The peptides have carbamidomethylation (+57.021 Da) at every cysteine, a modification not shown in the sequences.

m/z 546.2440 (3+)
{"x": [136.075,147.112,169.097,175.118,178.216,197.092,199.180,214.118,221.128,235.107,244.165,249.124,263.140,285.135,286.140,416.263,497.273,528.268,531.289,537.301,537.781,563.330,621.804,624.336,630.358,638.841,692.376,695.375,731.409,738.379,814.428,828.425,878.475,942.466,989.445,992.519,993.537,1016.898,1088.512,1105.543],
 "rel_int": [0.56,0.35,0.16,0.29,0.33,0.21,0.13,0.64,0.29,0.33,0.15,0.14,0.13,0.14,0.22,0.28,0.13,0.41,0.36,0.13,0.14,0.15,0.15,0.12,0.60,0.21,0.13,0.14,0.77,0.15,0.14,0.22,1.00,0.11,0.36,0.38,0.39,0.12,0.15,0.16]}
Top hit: SCFHYGFNSNYLK - 99%
Molecular formula: C75H101N19O21S
Calculated mass: 1635.7140 Da
Precursor mass error: -2.3 ppm
Matched intensity: 17%
Bond coverage: 7 of 12
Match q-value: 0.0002
Protein match: Epoxide hydrolase 1 (EPHX1, P07099)
Organism: Homo sapiens
Cleavage: one end was not made by the enzyme
Order not shown by the fragments: S1-F3, G6-F7, N10-L12
Peak assignments:
ion	m/z
immonium Y	136.08
y1	147.11
y9	1105.54
y9-NH3	1088.51
y10^2	621.80
y6	738.38
y4	537.30
y5	624.34
y8	942.47

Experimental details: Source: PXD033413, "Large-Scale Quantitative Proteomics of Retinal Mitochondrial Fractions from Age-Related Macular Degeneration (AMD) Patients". Sampled organism(s): Homo sapiens. The sample: material: retinal pigment epithelium, organelle-enriched fraction; clinical group: no AMD (Minnesota Grading System stage 1). Proteins were cut into peptides with trypsin. The mass spectrometer was Orbitrap Fusion Lumos.